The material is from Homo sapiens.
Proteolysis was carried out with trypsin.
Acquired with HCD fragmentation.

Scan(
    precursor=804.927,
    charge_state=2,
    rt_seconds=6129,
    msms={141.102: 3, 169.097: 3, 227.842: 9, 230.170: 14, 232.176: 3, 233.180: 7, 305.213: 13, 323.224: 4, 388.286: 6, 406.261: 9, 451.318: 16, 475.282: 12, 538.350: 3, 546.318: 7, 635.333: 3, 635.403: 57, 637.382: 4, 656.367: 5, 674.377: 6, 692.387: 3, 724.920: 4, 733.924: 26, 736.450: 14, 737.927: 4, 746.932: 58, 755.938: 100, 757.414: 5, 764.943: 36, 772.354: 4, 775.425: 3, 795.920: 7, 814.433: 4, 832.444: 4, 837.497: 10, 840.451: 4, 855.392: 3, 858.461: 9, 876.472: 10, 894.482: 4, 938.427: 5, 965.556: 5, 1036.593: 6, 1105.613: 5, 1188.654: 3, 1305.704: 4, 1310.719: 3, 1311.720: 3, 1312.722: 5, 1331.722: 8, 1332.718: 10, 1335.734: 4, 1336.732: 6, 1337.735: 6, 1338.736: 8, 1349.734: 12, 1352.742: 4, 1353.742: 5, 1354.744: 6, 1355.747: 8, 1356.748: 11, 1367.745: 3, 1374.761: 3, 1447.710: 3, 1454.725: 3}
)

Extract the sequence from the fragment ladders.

Neutral precursor mass: 1607.839 Da, from m/z 804.927 at charge 2+.

With water plus a proton (19.018) as the starting point, the y ladder from the C-terminus reads:
y1 451.318: +432.300 = K(+304.21)
y2 538.350: +87.032 = S
y3 635.403: +97.053 = P
y4 736.450: +101.047 = T
y5 837.497: +101.047 = T
y6 965.556: +128.059 = Q
y7 1036.593: +71.037 = A
The whole peptide (MH+) lies 572.25 above the last y ion, matching an unresolved gap

From the N-terminus, the b series, with one proton (1.007) as its origin:
b1 406.261: +405.254 = T with the terminal +304.21
b? 772.354: +366.093 = an unresolved gap

Between the cleavages of b 406.261 and y 1036.593, by the precursor mass: 167.00 = S(+79.97)

The peptide assignment is [TMTpro]-TS[Phospho]AQTTPSK[TMTpro], for which the calculated mass is 1607.842 Da.

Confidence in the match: almost certain, 99%
Fragment assignments: 305.213 is cleaved tag, 406.261 is b1, 451.318 is y1, 475.282 is b2-H3PO4, 538.350 is y2, 546.318 is b3-H3PO4, 635.403 is y3, 674.377 is b4-H3PO4, 736.450 is y4, 755.938 is parent-H3PO4++, 772.354 is b4, 775.425 is b5-H3PO4, 795.920 is parent-H2O++, 837.497 is y5, 855.392 is b5-H2O, 876.472 is b6-H3PO4, 965.556 is y6, 1036.593 is y7, 1105.613 is y8-H3PO4